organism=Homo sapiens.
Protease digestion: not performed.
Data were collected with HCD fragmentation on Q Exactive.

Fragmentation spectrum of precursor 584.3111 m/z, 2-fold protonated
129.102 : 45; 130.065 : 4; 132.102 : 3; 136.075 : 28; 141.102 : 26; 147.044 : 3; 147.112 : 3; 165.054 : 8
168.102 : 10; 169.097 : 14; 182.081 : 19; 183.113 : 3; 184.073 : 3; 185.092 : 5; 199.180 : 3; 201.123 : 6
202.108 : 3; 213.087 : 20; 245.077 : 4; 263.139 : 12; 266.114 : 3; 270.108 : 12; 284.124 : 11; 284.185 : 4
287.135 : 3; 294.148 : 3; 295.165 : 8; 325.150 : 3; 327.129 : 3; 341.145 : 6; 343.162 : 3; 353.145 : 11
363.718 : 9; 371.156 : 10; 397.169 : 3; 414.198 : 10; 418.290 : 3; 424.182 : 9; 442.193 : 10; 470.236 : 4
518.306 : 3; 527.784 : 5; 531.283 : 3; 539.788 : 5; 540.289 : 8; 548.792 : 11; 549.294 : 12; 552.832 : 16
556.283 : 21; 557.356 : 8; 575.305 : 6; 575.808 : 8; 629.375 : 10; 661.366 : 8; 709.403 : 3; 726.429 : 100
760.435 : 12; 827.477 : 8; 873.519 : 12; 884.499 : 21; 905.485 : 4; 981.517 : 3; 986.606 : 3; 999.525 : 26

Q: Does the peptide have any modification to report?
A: Negative.

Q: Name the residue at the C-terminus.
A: F, that is, phenylalanine.

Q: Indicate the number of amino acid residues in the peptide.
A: 11 amino acid residues.

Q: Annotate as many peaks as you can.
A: 726.429 is y6, 999.525 is y9, 141.102 is a2, 884.499 is y8, 213.087 is PD internal, 169.097 is b2, 270.108 is PDG internal, 549.294 is y10 2+ isotope, 263.139 is y2, 548.792 is y10 2+, 284.124 is b3, 442.193 is b5, 371.156 is PDGT internal, 414.198 is a5, 629.375 is y5, 424.182 is b5-H2O, 363.718 is y6 2+, 827.477 is y7, 575.808 is prec-H2O 2+ isotope, 575.305 is prec-H2O 2+, 341.145 is b4, 539.788 is y10-H2O 2+, 185.092 is PD-CO internal, 905.485 is b9, 266.114 is b3-H2O, 981.517 is y9-H2O, 709.403 is y6-NH3

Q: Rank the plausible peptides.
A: APDGTPPRLPF (secure)

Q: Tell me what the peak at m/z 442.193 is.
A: The peak at m/z 442.193 is assigned to b5, which represents the first 5 residues (APDGT), charge 1+.

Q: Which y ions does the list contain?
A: y2, y5, y6, y7, y8, y9 and y10.